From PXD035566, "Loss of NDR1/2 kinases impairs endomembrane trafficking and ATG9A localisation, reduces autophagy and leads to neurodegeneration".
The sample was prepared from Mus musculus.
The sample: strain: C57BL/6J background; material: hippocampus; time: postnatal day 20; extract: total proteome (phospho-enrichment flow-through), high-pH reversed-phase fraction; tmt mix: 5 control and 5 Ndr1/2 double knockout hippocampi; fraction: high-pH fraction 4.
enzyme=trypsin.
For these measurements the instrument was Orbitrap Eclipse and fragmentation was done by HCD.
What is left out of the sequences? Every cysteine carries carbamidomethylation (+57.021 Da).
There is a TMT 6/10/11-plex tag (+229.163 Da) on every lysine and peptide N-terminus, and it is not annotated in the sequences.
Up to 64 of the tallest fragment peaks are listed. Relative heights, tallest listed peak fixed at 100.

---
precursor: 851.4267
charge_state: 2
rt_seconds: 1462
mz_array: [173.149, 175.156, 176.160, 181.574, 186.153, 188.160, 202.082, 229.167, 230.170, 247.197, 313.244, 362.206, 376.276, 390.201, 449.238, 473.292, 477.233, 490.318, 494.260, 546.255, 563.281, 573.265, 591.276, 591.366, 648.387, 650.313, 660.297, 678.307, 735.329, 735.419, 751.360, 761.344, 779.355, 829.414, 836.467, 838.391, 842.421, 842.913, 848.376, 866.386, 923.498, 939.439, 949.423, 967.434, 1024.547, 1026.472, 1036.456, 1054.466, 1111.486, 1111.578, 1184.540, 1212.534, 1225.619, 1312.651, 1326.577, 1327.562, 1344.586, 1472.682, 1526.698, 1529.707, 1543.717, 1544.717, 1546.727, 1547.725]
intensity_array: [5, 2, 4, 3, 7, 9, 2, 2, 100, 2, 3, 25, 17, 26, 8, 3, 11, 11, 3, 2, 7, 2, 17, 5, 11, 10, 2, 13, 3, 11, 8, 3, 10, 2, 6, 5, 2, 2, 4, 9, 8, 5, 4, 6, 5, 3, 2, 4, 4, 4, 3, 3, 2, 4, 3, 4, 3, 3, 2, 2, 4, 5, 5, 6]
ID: CSNSTSTSGTNK 0.99
Modified residues: only the fixed ones
Calculated monoisotopic mass: 1700.8405 Da
Mass error: -1.0 ppm
Cleavages seen: 11 of 11
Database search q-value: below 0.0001
Source protein: P2Y purinoceptor 12 (P2ry12, Q9CPV9)
Species: Mus musculus
Order not shown by the fragments: none
Fragment ions: 202.082 is int. SN, 230.170 is whole tag, 362.206 is a1, 376.276 is y1, 390.201 is b1, 449.238 is a2, 473.292 is y2-NH3, 477.233 is b2, 490.318 is y2, 563.281 is a3, 573.265 is b3-H2O, 591.276 is b3, 591.366 is y3, 648.387 is y4, 650.313 is a4, 660.297 is b4-H2O, 678.307 is b4, 735.419 is y5, 751.360 is a5, 761.344 is b5-H2O, 779.355 is b5, 836.467 is y6, 838.391 is a6, 842.421 is precursor-H2O 2+, 842.913 is precursor-NH3 2+, 848.376 is b6-H2O, 866.386 is b6, 923.498 is y7, 939.439 is a7, 949.423 is b7-H2O, 967.434 is b7, 1024.547 is y8, 1026.472 is a8, 1036.456 is b8-H2O, 1054.466 is b8, 1111.486 is b9, 1111.578 is y9, 1184.540 is a10, 1212.534 is b10, 1225.619 is y10, 1312.651 is y11, 1326.577 is b11